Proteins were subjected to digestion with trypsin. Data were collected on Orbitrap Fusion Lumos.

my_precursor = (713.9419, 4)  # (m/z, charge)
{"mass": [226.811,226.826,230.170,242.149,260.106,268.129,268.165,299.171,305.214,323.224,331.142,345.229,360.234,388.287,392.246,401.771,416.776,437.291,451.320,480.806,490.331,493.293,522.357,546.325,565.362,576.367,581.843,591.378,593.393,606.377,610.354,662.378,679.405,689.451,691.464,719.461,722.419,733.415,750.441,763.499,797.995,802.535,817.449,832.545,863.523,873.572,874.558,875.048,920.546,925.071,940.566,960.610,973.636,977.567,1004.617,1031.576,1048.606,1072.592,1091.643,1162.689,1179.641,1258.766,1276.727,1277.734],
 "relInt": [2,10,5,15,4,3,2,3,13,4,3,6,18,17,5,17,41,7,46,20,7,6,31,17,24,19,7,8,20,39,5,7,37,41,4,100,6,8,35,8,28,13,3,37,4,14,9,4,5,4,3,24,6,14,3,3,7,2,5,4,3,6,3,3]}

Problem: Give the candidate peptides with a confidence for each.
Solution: [TMTpro]-SIALLAMTGK[TMTpro]PTSPLGLAAK[TMTpro]
Match probability: 0.99
Not ruled out: none

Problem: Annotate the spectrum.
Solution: 451.320 -> y1 | 522.357 -> y2 | 593.393 -> y3 | 763.499 -> y5 | 973.636 -> y7 | 1258.766 -> y10 | 925.071 -> y13 2+ | 392.246 -> b1 | 576.367 -> b3 | 689.451 -> b4 | 802.535 -> b5 | 873.572 -> b6 | 1004.617 -> b7 | 1162.689 -> b9 | 797.995 -> b10 2+ | 940.566 -> b13 2+ | 345.229 -> y4-NH3 2+ | 242.149 -> internal GLA | 268.165 -> internal PLG | 591.378 -> internal TGK[TMTpro] | 722.419 -> internal MTGK[TMTpro] | 305.214 -> whole tag

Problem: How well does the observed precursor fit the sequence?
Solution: The theoretical value, m/z 713.9420, yields a relative error of -0.2 ppm.

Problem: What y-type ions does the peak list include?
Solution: y1, y2, y3, y5, y7, y10 and y13.

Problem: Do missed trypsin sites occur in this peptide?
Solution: Missed sites: 0.

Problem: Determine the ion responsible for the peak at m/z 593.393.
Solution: m/z 593.393 is assigned as y3, that is, the last 3 residues (AAK), charge 1+.